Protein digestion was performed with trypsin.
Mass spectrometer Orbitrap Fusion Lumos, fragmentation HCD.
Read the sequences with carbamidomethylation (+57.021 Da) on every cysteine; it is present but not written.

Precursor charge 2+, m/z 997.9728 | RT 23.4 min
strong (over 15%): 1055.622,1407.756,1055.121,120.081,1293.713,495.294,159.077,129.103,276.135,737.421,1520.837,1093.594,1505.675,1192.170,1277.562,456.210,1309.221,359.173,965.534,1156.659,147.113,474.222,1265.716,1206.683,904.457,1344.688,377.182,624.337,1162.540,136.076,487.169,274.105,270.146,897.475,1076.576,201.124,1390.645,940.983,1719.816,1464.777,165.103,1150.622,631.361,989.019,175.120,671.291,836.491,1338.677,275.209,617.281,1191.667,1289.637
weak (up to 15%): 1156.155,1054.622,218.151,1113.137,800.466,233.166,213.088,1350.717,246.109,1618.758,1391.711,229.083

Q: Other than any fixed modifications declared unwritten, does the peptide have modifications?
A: Modifications to report: none.

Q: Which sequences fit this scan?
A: FQTIDLDEEGTDNWLAK
Reliability: high, 99%

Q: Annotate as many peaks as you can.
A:
120.081	imm(F)
129.103	y1-H2O
147.113	y1
201.124	y2-NH3
218.151	y2
274.105	internal-GTD
276.135	b2
359.173	b3-H2O
377.182	b3
631.361	y5
904.457	y8
1162.540	y10
1277.562	y11
1390.645	y12
1505.675	y13
1618.758	y14
1719.816	y15

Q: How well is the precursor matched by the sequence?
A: The mass error is +2.1 ppm, as the calculated m/z is 997.9707.

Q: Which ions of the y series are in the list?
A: y1, y2, y5, y8, y10, y11, y12, y13, y14 and y15.

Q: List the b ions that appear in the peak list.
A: b2 and b3.